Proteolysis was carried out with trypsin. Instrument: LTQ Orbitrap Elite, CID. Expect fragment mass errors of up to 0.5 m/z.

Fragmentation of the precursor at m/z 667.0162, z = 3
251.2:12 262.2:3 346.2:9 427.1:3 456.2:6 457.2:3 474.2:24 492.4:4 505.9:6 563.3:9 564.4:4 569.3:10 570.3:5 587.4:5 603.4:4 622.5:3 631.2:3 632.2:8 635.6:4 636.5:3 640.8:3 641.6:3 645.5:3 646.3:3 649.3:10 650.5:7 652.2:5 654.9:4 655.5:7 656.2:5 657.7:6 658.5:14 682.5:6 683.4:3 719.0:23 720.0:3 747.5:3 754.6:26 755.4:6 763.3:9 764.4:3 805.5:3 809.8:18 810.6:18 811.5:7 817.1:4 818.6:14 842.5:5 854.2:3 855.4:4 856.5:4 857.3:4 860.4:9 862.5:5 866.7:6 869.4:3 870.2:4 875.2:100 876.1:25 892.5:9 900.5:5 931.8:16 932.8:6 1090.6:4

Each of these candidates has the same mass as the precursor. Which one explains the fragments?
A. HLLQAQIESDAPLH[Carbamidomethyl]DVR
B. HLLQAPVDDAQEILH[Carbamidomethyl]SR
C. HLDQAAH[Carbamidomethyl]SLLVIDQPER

Selected: B, HLLQAPVDDAQEILH[Carbamidomethyl]SR.

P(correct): 90%
Fragment ions: {"262.2": "y2", "456.2": "y3", "569.3": "y4", "682.5": "y5", "505.9": "y8^2", "719.0": "y12^2", "754.6": "y13^2", "818.6": "y14^2", "875.2": "y15^2", "931.8": "y16^2", "251.2": "b2", "492.4": "b4", "563.3": "b5", "869.4": "b15^2", "346.2": "b3-H2O", "763.3": "b14-H2O^2", "860.4": "b15-H2O^2", "564.4": "b5 M+1", "683.4": "y5 M+1"}